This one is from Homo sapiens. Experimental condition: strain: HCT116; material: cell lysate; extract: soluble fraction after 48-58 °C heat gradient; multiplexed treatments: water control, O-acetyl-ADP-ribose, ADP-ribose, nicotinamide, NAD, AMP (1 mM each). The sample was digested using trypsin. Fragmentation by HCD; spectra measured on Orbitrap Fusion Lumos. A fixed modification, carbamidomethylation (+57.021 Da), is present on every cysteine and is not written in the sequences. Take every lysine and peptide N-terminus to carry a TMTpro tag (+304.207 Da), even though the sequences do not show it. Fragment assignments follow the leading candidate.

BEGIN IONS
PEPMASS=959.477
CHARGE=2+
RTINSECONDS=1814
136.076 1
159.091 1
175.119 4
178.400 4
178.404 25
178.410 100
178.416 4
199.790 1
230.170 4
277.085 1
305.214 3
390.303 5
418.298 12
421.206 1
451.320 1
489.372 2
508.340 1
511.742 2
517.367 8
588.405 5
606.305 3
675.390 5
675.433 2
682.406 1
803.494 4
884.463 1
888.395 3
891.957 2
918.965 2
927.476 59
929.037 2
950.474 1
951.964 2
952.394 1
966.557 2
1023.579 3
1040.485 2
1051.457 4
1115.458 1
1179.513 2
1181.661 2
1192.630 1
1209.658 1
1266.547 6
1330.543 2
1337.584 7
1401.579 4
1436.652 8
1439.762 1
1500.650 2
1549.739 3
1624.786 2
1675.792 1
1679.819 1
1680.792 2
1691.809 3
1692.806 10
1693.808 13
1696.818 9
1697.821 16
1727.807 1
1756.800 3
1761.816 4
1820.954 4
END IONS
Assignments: 175.119 is y1, 952.394 is y8, 1115.458 is y9, 1330.543 is y11, 1401.579 is y12, 1500.650 is y13, 418.298 is b1, 517.367 is b2, 588.405 is b3, 675.433 is b4, 803.494 is b5, 966.557 is b6, 1023.579 is b7, 1209.658 is b8, 888.395 is y8-CH4SO, 1051.457 is y9-CH4SO, 1179.513 is y10-CH4SO, 1266.547 is y11-CH4SO, 1337.584 is y12-CH4SO, 1436.652 is y13-CH4SO, 1192.630 is b8-NH3, 390.303 is a1, 489.372 is a2, 1181.661 is a8, 927.476 is parent-CH4SO^2, 950.474 is parent-H2O^2, 136.076 is imm(Y), 159.091 is imm(W), 305.214 is cleaved tag
Candidate sequences:
1. LVASQYGWSGNM[Oxidation]ER 99%
Modified residues: oxidation on M12; Chemical formula: C77[13C]7H129N21[15N]2O26S; Calculated monoisotopic mass: 1916.9375 Da; Bonds covered: 9 of 13; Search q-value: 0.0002; Measured neutral mass: 1916.939 Da; Residues whose order the peaks leave open: S9-E13